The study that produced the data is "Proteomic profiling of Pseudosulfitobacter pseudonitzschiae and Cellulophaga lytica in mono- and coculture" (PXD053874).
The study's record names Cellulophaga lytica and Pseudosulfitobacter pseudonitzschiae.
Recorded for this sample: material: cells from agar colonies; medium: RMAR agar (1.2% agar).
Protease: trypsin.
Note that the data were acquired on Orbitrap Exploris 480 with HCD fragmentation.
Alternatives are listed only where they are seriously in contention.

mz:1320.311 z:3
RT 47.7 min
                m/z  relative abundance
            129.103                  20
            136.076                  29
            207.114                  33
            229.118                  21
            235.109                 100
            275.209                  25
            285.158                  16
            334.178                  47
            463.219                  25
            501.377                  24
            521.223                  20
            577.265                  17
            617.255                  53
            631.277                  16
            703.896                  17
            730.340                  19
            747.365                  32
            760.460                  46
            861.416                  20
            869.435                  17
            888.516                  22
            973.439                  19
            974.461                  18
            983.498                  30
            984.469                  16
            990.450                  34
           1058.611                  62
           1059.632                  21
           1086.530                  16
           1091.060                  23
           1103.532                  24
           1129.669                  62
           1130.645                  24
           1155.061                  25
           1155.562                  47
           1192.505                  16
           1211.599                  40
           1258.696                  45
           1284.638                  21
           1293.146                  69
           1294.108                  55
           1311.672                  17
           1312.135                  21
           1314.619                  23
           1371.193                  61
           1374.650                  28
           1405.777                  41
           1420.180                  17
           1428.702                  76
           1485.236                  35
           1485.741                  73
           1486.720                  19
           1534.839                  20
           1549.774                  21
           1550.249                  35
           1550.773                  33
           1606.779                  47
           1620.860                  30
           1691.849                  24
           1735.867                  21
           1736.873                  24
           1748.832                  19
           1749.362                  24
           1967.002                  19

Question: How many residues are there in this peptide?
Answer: 37 residues long.

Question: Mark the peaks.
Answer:
m/z 275.209: y2
m/z 501.377: y4
m/z 760.460: y7
m/z 888.516: y8
m/z 1058.611: y10
m/z 1129.669: y11
m/z 1258.696: y12
m/z 1405.777: y13
m/z 1620.860: y16
m/z 1735.867: y17
m/z 983.498: y19 2+
m/z 1155.061: y22 2+
m/z 1211.599: y23 2+
m/z 1293.146: y24 2+
m/z 1371.193: y26 2+
m/z 1428.702: y27 2+
m/z 1485.236: y28 2+
m/z 1549.774: y29 2+
m/z 1606.779: y30 2+
m/z 1691.849: y32 2+
m/z 1748.832: y33 2+
m/z 235.109: b2
m/z 334.178: b3
m/z 463.219: b4
m/z 577.265: b5
m/z 747.365: b7
m/z 861.416: b8
m/z 990.450: b9
m/z 1103.532: b10
m/z 1374.650: b13
m/z 129.103: y1-H2O
m/z 1284.638: y24-NH3 2+
m/z 1420.180: y27-NH3 2+
m/z 617.255: b6-NH3
m/z 730.340: b7-NH3
m/z 973.439: b9-NH3
m/z 1086.530: b10-NH3
m/z 207.114: a2
m/z 1314.619: prec-NH3 3+
m/z 229.118: int VE
m/z 285.158: int NGL
m/z 521.223: int YIED
m/z 136.076: Y immonium
m/z 1155.562: y22 2+ 13C
m/z 1485.741: y28 2+ 13C
m/z 1736.873: y17 13C

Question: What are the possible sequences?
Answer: YAVENGLNEIDGVYIEDVTEDSGAFEAGLQSGDIIKK
Estimated confidence: 0.99

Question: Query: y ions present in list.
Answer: y2, y4, y7, y8, y10, y11, y12, y13, y16, y17, y19, y22, y23, y24, y26, y27, y28, y29, y30, y32 and y33.

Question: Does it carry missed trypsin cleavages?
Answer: Number missed: 1, directly after K36.

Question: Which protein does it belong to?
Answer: HtrA2 peptidase (Celly_0008, F0REQ1, Cellulophaga lytica), residues 295 to 331.